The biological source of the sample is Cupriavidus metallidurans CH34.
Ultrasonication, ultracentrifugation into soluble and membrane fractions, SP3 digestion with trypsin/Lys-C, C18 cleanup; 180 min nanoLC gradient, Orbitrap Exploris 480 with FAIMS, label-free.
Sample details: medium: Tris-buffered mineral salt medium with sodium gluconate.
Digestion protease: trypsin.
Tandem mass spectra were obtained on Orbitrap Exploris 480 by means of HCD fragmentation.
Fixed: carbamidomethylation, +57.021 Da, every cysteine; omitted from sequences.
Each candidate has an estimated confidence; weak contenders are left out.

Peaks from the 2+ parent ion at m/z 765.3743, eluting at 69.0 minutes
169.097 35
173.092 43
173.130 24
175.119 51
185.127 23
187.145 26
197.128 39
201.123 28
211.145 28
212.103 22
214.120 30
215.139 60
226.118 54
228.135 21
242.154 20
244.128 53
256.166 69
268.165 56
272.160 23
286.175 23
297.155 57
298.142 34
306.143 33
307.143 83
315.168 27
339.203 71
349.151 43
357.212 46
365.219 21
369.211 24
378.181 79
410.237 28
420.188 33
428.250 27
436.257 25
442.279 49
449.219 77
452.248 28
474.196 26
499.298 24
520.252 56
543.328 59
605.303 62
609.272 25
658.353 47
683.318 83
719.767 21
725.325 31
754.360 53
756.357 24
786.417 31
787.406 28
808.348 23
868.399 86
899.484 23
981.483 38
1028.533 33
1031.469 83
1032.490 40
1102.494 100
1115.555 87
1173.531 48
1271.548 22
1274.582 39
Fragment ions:
* 214.120 = AAA internal
* 226.118 = TAA-H2O internal
* 244.128 = TAA internal
* 256.166 = b3
* 268.165 = ALT-H2O internal
* 286.175 = ALT internal
* 306.143 = AAY internal
* 307.143 = y2
* 339.203 = b4-H2O
* 349.151 = AYN internal
* 357.212 = b4
* 378.181 = y3
* 410.237 = b5-H2O
* 420.188 = AAYN internal
* 428.250 = b5
* 449.219 = y4
* 520.252 = y5
* 683.318 = y6
* 754.360 = y7
* 868.399 = y8
* 1031.469 = y9
* 1102.494 = y10
* 1173.531 = y11
* 1274.582 = y12
Leading candidate: AALTAAYNAYAAACK (0.99)
PTMs: only the fixed ones
Calculated monoisotopic mass: 1528.7344 Da
Error: -0.2 ppm
Matched intensity: 50%
Cleavages seen: 11 of 14